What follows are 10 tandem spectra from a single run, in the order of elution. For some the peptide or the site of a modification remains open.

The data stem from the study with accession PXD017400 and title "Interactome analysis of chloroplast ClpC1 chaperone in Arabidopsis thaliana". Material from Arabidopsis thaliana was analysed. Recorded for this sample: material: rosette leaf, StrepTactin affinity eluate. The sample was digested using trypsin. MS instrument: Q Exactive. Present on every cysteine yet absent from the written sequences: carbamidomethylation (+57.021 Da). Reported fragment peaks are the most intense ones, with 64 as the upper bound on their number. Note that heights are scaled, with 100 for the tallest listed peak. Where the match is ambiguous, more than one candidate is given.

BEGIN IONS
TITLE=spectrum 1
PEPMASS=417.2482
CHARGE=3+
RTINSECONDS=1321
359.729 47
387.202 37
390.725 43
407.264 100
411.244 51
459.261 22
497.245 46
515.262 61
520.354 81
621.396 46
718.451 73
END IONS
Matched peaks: 407.264 -> y3 | 520.354 -> y4 | 718.451 -> y6 | 515.262 -> b4-NH3 | 411.244 -> parent-H2O+++ | 359.729 -> y6++ | 621.396 -> y5 | 387.202 -> b3-NH3 | 459.261 -> int. PTIF
Call: QFKQPTIFLK [probable, 90%]
Formula: C61H96N14O14
Share of listed intensity explained: 85%

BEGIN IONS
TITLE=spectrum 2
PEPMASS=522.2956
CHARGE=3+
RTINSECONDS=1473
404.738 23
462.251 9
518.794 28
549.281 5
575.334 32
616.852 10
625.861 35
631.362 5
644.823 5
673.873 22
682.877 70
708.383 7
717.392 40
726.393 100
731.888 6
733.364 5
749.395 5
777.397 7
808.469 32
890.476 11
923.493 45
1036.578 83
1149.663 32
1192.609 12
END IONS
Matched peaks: 726.393 -> y13++ | 1036.578 -> y9 | 682.877 -> y12++ | 923.493 -> y8 | 717.392 -> y13-H2O++ | 625.861 -> y11++ | 808.469 -> y7 | 575.334 -> y10++ | 1149.663 -> y10 | 518.794 -> y9++ | 404.738 -> y7++ | 673.873 -> y12-H2O++ | 616.852 -> y11-H2O++ | 462.251 -> y8++ | 644.823 -> b12-NH3++
Call: LSNTLLDGRSFTLK [confident, 99%]
Formula: C69H117N19O22
Share of listed intensity explained: 90%

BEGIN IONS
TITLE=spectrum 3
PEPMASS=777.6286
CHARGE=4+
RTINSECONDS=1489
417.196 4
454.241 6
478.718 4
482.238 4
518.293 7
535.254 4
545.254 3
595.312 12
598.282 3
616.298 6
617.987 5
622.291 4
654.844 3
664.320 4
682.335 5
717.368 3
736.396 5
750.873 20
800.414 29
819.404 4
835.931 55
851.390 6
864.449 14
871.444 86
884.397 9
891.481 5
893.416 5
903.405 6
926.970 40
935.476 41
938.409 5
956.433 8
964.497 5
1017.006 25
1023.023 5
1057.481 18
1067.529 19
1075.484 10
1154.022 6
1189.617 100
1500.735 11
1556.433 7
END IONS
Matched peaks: 1189.617 -> y13 | 871.444 -> y19++ | 835.931 -> y18++ | 935.476 -> y20++ | 926.970 -> y20-NH3++ | 800.414 -> y17++ | 1017.006 -> y21++ | 750.873 -> y16++ | 1067.529 -> y22++ | 1057.481 -> b11-H2O | 864.449 -> y10 | 595.312 -> y13++ | 1500.735 -> y16 | 1075.484 -> b11 | 956.433 -> b10-H2O | 518.293 -> y6 | 616.298 -> b6 | 903.405 -> b9 | 736.396 -> y8 | 417.196 -> b4 | 598.282 -> b6-H2O | 654.844 -> y14-H2O++ | 545.254 -> b5
Call: TSVEQAEGTATYQAAVSSHPEVGAFAGGVSAK [probable, 90%]
Formula: C133H207N37O49
Share of listed intensity explained: 85%

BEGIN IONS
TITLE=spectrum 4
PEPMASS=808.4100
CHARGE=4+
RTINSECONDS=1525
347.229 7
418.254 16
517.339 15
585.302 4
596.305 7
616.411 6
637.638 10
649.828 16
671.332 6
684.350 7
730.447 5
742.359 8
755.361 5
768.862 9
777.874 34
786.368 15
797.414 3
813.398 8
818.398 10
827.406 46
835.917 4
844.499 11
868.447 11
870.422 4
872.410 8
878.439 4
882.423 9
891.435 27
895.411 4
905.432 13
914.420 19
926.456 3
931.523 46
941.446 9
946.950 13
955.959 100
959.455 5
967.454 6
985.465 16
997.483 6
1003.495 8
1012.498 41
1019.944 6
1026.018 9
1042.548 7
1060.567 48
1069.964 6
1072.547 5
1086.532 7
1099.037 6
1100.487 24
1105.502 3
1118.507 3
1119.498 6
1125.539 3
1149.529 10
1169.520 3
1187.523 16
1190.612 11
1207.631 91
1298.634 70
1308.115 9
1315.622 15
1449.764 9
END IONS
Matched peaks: 955.959 -> b19++ | 1207.631 -> y11 | 1060.567 -> y10 | 827.406 -> b17++ | 931.523 -> y9 | 1012.498 -> b20++ | 777.874 -> b16++ | 891.435 -> b18++ | 1100.487 -> b11 | 914.420 -> b9 | 1187.523 -> b12 | 985.465 -> b10 | 517.339 -> y5 | 786.368 -> b7 | 1315.622 -> b13 | 905.432 -> b26+++ | 946.950 -> b19-H2O++ | 844.499 -> y8 | 1190.612 -> y11-NH3 | 818.398 -> b17-H2O++ | 637.638 -> b19+++ | 768.862 -> b16-H2O++ | 1449.764 -> y13 | 882.423 -> b18-H2O++ | 1308.115 -> b25++ | 1003.495 -> b20-H2O++ | 872.410 -> b25+++ | 742.359 -> b15++ | 347.229 -> y3 | 596.305 -> int. PAAVQE | 1042.548 -> y10-H2O | 616.411 -> y6 | 967.454 -> b10-H2O | 671.332 -> b6 | 730.447 -> y7 | 1169.520 -> b12-H2O
Call: GNIKEEDGAADSKPAAVQEIFESNNVVALSK [confident, 99%]
Formula: C138H224N38O51
Share of listed intensity explained: 75%

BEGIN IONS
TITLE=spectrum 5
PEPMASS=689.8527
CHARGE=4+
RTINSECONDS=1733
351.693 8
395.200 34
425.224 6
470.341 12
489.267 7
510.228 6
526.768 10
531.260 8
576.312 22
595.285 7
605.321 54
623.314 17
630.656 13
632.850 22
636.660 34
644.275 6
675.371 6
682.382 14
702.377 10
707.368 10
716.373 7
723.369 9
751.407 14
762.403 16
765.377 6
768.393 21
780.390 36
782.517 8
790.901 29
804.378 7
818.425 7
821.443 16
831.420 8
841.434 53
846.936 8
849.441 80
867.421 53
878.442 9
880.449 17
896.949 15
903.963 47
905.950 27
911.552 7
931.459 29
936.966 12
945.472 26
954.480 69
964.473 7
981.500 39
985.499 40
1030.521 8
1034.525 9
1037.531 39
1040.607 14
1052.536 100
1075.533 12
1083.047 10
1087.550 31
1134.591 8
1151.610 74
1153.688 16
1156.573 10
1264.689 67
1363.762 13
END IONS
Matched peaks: 1052.536 -> y9 | 849.441 -> b7 | 1151.610 -> y10 | 954.480 -> y17++ | 1264.689 -> y11 | 605.321 -> b5 | 841.434 -> y15++ | 981.500 -> y8 | 395.200 -> y3 | 636.660 -> y17+++ | 790.901 -> y14++ | 905.950 -> y16++ | 945.472 -> y17-H2O++ | 576.312 -> y10++ | 632.850 -> y11++ | 880.449 -> y7 | 623.314 -> y5 | 762.403 -> y13++ | 821.443 -> a7 | 896.949 -> y16-H2O++ | 751.407 -> y6 | 682.382 -> y12++ | 1363.762 -> y12 | 1075.533 -> b9 | 702.377 -> b6 | 526.768 -> y9++ | 1034.525 -> y9-H2O | 351.693 -> b6++ | 831.420 -> b7-H2O | 1134.591 -> y10-NH3 | 964.473 -> y8-NH3 | 510.228 -> y4 | 425.224 -> b7++ | 644.275 -> int. PETGCV
Call: WAHPIPFPETGCVLVATEKLDGYR [confident, 99%]
Formula: C127H190N32O35S
Share of listed intensity explained: 65%

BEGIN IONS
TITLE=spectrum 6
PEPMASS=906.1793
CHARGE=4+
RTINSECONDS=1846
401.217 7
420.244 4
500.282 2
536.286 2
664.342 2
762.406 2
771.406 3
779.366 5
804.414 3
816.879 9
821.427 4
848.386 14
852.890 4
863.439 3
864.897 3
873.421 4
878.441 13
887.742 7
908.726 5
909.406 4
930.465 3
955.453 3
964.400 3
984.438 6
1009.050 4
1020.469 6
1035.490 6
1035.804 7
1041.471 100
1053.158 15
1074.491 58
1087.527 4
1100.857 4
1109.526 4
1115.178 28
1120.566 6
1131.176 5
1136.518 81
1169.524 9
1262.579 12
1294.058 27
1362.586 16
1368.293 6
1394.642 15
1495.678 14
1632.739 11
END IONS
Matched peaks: 1041.471 -> y26+++ | 1136.518 -> y28+++ | 1074.491 -> y27+++ | 1294.058 -> y21++ | 1362.586 -> y22++ | 1394.642 -> y12 | 848.386 -> b14-H2O++ | 1495.678 -> y13 | 1632.739 -> y14 | 816.879 -> y14++ | 401.217 -> b3 | 908.726 -> y22+++ | 1087.527 -> y10 | 873.421 -> y15++ | 420.244 -> y4 | 863.439 -> y8 | 864.897 -> y15-NH3++ | 500.282 -> b4 | 762.406 -> y7
Call: TLWVGDLLHWM(+15.99)DETYLHTCFSHTNEVSSVK [probable, 90%]
Formula: C162H237N41O50S2
Share of listed intensity explained: 69%

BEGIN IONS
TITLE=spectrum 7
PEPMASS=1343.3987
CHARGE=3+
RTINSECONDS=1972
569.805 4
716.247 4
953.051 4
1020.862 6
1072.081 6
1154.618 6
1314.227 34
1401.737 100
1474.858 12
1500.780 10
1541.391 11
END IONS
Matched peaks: 1401.737 -> y14 | 1314.227 -> b25++ | 1474.858 -> b14 | 1500.780 -> y15
Call: ISYVDAILGTTLKVPTVDGEVDLKVPAGTQPSTTLVMAK [possible, 60%]

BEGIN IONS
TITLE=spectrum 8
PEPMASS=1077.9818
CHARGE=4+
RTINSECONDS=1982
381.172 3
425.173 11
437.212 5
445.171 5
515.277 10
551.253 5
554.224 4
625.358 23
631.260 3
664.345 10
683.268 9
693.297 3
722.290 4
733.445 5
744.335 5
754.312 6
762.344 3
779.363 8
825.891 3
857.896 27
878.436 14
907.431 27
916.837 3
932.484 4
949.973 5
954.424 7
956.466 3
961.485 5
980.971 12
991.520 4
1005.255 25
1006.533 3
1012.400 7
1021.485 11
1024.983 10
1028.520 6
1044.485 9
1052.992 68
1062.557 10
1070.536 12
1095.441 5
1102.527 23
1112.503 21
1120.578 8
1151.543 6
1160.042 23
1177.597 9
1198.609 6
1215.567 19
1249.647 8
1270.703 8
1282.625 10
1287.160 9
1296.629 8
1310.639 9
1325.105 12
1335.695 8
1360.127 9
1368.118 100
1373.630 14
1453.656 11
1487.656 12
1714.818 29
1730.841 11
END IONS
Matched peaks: 1368.118 -> y27++ | 1052.992 -> y21++ | 857.896 -> y17++ | 907.431 -> y18++ | 1160.042 -> y23++ | 1102.527 -> y22++ | 1215.567 -> y24-NH3++ | 1373.630 -> y13 | 1487.656 -> y14 | 980.971 -> y19++ | 683.268 -> b5 | 1044.485 -> y21-NH3++ | 954.424 -> y8 | 1012.400 -> b8 | 754.312 -> b6 | 1151.543 -> y23-NH3++ | 1095.441 -> b9-H2O | 551.253 -> y9++ | 445.171 -> int. SNQD | 744.335 -> y14++ | 554.224 -> b4 | 762.344 -> y6-H2O
Call: NFYEEAEETYQAVSSNQDVGSFVGGINASGGFSSDM(+15.99)KQSR [probable, 90%]
Formula: C182H270N50O70S
Share of listed intensity explained: 51%

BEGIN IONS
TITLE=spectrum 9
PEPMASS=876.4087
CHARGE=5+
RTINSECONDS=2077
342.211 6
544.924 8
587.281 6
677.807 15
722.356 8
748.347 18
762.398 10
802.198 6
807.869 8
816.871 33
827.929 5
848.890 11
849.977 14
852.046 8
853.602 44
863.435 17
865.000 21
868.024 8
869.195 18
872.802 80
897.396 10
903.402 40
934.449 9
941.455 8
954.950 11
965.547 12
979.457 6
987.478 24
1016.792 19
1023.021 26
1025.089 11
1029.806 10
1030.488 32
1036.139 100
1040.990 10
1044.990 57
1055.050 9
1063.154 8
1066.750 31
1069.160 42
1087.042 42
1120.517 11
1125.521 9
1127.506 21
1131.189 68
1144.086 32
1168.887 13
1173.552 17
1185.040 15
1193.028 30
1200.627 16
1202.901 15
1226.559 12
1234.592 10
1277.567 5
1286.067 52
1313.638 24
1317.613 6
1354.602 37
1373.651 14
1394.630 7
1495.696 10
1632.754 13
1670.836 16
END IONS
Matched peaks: 1036.139 -> y26+++ | 872.802 -> parent-H2O^5 | 1131.189 -> y28+++ | 1286.067 -> y21++ | 853.602 -> y37^5 | 1069.160 -> y27+++ | 903.402 -> y22+++ | 1354.602 -> y22++ | 816.871 -> y14++ | 1193.028 -> y20++ | 987.478 -> b11 | 1127.506 -> y19++ | 865.000 -> y38^5 | 748.347 -> y13++ | 863.435 -> y8 | 1173.552 -> b12 | 1670.836 -> b17 | 1185.040 -> b22++ | 1373.651 -> b25++ | 1168.887 -> y29+++ | 1632.754 -> y14 | 1226.559 -> b23-H2O++ | 954.950 -> y16++ | 1120.517 -> b21++ | 1234.592 -> y11 | 1495.696 -> y13 | 762.398 -> y7 | 544.924 -> y14+++ | 807.869 -> y14-H2O++ | 1394.630 -> y12 | 587.281 -> b12++ | 1277.567 -> y21-NH3++
Call: GGSGGDDVKTLWVGDLLHWMDETYLHTCFSHTNEVSSVK [probable, 90%]
Formula: C192H285N51O63S2
Share of listed intensity explained: 62%

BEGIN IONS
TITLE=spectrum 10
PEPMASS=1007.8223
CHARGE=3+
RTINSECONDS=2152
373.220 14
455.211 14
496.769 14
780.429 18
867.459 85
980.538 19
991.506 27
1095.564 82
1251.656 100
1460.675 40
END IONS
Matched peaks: 1251.656 -> y12 | 867.459 -> y8 | 1095.564 -> y10 | 1460.675 -> b12 | 980.538 -> y9 | 780.429 -> y7 | 455.211 -> int. PDLE
Call: TIFCLQQDPDLEYFGVDISSIQAYAK [possible, 60%]